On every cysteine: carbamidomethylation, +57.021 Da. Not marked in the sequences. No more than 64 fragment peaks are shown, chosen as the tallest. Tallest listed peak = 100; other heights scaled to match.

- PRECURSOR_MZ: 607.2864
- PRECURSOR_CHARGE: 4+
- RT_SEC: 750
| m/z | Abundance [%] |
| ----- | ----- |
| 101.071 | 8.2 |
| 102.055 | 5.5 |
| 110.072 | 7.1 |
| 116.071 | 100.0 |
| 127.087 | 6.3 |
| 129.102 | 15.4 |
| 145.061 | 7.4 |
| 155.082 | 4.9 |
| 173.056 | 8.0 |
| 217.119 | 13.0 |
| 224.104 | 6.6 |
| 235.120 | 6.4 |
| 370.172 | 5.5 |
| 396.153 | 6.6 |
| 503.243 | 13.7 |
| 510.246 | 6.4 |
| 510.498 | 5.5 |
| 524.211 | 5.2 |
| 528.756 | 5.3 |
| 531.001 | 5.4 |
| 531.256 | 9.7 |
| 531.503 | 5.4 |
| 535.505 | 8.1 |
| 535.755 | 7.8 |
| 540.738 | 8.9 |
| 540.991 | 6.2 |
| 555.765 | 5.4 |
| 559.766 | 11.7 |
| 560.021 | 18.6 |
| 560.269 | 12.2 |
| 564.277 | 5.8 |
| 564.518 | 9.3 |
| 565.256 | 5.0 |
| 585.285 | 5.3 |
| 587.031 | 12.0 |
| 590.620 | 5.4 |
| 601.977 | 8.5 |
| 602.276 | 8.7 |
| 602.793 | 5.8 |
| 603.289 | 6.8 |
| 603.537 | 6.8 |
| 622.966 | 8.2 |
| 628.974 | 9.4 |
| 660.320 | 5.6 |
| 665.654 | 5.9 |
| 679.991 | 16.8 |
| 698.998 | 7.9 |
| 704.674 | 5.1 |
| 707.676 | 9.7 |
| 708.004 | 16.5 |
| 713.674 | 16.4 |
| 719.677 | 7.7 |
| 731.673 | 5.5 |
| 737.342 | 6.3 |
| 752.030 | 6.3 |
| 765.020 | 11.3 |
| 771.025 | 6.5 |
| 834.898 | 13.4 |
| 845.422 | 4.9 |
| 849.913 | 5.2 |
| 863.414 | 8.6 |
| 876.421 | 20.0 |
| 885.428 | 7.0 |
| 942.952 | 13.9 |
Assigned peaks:
- y1 +P, 116.07
- y2 +T, 217.12
- y18 2+, 942.95
- y18 3+, 628.97
- y21 3+ +GSQ, 719.68
- y22 3+ +P, 752.03
- y22 4+, 564.28
- b2 +DG, 173.06
- b22 3+, 737.34
- b23 3+ +T, 771.03
- y17-H2O 2+, 885.43
- b5-H2O, 396.15
- b6-H2O, 524.21
- a2, 145.06
- int(PGSQ), 370.17
- immonium Q, 101.07
- immonium H, 110.07
Peptide matches:
  DGPGSQPGTHPHPHPHPHPGGQTP (tentative, 60%)
Measured neutral mass: 2425.116 Da

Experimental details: The sample comes from Homo sapiens. Protease treatment was omitted before the peptides were measured. These spectra were measured on Orbitrap Exploris 480.